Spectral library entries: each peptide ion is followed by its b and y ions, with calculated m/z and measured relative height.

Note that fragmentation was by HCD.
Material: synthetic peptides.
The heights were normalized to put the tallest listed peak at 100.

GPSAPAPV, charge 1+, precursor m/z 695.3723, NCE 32
155.081	3	b2
215.139	100	y2
242.114	5	b3
286.176	6	y3
313.151	9	b4
383.229	30	y4
410.203	3	b5
454.266	5	y5
481.241	13	b6

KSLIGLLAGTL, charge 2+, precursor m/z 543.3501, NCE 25
132.102	58	y1
233.150	66	y2
290.171	38	y3
329.218	16	b3
361.208	28	y4
398.768	12	b8(2+)
427.279	7	b9(2+)
442.302	72	b4
474.292	42	y5
477.803	32	b10(2+)
499.324	8	b5
612.408	63	b6
644.398	23	y7
725.492	76	b7
796.529	100	b8
853.551	94	b9
954.598	86	b10

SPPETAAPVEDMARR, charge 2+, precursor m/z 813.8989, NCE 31
175.119	57	y1
185.092	43	b2
533.298	57	y4
608.809	57	y11(2+)
648.325	14	y5
654.309	43	b7
721.856	100	y13(2+)
770.383	71	y14(2+)
973.488	43	y8
1094.500	29	b11
1442.706	29	y13
1452.679	14	b14

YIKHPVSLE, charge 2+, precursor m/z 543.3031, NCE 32
148.060	100	y1
261.145	36	y2
277.155	27	b2
348.177	18	y3
369.719	15	b6(2+)
413.235	41	b7(2+)
447.245	7	y4
461.771	13	y8(2+)
469.777	17	b8(2+)
542.309	33	b4
544.298	63	y5
639.361	10	b5
681.357	20	y6
738.430	38	b6
809.452	84	y7
825.462	30	b7
922.536	19	y8
938.546	15	b8

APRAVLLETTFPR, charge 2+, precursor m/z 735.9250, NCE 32
175.119	51	y1
272.172	41	y2
325.198	41	b3
621.336	100	y5
651.880	65	y11(2+)
700.406	20	y12(2+)
721.472	21	b7
750.378	35	y6
850.515	71	b8
863.462	57	y7
976.546	72	y8
1052.610	38	b10
1075.615	48	y9
1146.652	92	y10
1199.678	77	b11

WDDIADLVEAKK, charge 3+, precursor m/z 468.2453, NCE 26
147.113	12	y1
238.147	2	y4(2+)
275.208	11	y2
287.682	19	y5(2+)
302.114	8	b2
344.224	28	y6(2+)
346.245	24	y3
401.737	12	y7(2+)
417.140	10	b3
437.256	12	y8(2+)
475.287	100	y4
493.798	16	y9(2+)
530.225	11	b4
551.311	37	y10(2+)
574.356	73	y5
601.262	2	b5
608.825	61	y11(2+)
687.440	24	y6
716.289	23	b6
802.467	32	y7
829.373	8	b7
873.504	42	y8
986.588	2	y9

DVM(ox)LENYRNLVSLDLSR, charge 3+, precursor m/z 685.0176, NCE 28
175.119	5	y1
215.103	23	b2
262.151	2	y2
345.693	1	y6(2+)
362.138	44	b3
375.235	20	y3
475.222	7	b4
490.262	17	y4
519.240	3	b8(2+)
576.261	11	b9(2+)
586.841	9	y10(2+)
603.346	13	y5
632.803	14	b10(2+)
668.373	14	y11(2+)
690.378	89	y6
725.394	41	y12(2+)
789.446	35	y7
789.915	82	y13(2+)
846.457	100	y14(2+)
902.531	4	y8
919.975	78	y15(2+)
1016.573	3	y9
1037.472	2	b8
1151.515	9	b9
1264.599	7	b10
1363.667	1	b11

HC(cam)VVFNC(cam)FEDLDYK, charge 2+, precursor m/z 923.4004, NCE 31
147.113	19	y1
298.097	100	b2
310.176	69	y2
397.165	45	b3
425.203	18	y3
459.191	3	b7(2+)
496.234	42	b4
538.287	23	y4
643.302	17	b5
653.314	18	y5
757.345	13	b6
782.357	11	y6
854.871	2	y13(2+)
917.376	12	b7
929.425	11	y7
1064.444	6	b8
1089.456	12	y8
1193.487	7	b9
1203.499	21	y9
1308.514	15	b10
1350.567	29	y10
1421.598	4	b11
1449.635	18	y11
1536.625	13	b12
1548.704	15	y12
1699.688	1	b13
1708.734	6	y13

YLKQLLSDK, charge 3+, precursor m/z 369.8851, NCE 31
147.113	44	y1
231.632	3	y4(2+)
262.140	34	y2
267.158	2	b4(2+)
277.155	6	b2
349.172	100	y3
405.250	6	b3
416.250	21	y7(2+)
462.256	40	y4
472.792	8	y8(2+)
533.308	31	b4
575.340	18	y5
646.392	11	b5
703.398	23	y6
831.493	5	y7